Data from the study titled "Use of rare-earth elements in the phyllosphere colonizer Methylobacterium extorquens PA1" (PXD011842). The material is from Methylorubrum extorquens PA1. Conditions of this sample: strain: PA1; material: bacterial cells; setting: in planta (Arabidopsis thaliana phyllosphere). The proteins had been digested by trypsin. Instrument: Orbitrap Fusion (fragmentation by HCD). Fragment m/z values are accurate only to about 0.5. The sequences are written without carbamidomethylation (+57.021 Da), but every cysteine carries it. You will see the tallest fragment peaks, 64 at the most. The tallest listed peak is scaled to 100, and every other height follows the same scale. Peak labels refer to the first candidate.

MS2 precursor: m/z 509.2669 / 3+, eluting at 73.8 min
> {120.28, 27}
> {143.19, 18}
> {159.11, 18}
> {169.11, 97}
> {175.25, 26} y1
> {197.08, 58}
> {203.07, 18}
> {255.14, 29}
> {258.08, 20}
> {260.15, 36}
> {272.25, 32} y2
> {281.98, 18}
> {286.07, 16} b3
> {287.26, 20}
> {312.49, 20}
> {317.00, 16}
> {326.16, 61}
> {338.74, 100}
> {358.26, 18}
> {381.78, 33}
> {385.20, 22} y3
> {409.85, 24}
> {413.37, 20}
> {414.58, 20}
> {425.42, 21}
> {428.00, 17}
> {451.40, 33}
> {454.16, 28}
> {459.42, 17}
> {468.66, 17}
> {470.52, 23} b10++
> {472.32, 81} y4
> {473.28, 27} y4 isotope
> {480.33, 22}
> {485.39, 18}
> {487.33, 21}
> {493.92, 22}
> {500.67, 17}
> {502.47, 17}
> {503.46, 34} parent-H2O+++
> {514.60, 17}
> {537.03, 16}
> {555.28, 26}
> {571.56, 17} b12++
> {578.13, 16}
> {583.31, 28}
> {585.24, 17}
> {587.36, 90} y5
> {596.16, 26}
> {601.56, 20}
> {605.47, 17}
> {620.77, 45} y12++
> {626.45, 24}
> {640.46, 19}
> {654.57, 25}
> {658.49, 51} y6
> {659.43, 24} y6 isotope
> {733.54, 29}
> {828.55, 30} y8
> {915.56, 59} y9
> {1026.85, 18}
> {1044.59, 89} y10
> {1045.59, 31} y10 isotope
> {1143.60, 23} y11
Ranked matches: {"DGIPVESGLADSLPR": "99%"}
Elemental formula: C65H108N18O24; Precursor error: +0.3 ppm; Cleavages seen: 11 of 14; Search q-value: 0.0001